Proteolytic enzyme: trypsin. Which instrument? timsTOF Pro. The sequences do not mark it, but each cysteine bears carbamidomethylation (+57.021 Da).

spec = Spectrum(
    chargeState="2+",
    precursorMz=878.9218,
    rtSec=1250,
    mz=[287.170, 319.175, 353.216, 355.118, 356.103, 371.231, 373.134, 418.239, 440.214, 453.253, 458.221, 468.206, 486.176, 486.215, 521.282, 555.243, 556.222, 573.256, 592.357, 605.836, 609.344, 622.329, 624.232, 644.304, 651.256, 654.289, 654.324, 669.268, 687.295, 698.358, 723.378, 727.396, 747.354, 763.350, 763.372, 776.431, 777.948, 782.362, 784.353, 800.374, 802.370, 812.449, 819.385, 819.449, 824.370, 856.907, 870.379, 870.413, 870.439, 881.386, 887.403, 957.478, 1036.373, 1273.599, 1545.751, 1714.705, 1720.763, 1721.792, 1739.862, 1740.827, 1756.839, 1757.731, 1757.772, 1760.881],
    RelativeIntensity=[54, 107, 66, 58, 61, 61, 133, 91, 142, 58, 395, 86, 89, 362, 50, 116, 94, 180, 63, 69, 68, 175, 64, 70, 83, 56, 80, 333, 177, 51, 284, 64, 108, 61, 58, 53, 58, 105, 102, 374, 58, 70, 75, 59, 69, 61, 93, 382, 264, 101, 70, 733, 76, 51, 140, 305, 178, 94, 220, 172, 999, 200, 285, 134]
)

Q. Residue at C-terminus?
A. R = arginine.

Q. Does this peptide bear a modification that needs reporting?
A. No reportable modification.

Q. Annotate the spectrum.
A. {"y3 +SGR": 319.18, "y4 +V": 418.24, "y6 +GF": 622.33, "y7 +T": 723.38, "y8 +F": 870.44, "y9 +S": 957.48, "b3 +EEN": 373.13, "b4 +I": 486.22, "b5 +S": 573.26, "b6 +N": 687.30, "b7 +I": 800.37, "b8 +S": 887.40, "b3-H2O": 355.12, "b3-NH3": 356.10, "b4-H2O": 468.21, "b5-H2O": 555.24, "b5-NH3": 556.22, "b7-H2O": 782.36, "b8-NH3": 870.38, "a4": 458.22, "prec-NH3(2+)": 870.41, "prec": 1756.84}

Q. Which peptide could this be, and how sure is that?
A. EENISNISFTGFVSGR
Chance of being right: 0.90

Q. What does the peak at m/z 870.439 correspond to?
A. m/z 870.439 is labelled y8, which refers to the last 8 residues (FTGFVSGR), charge 1+.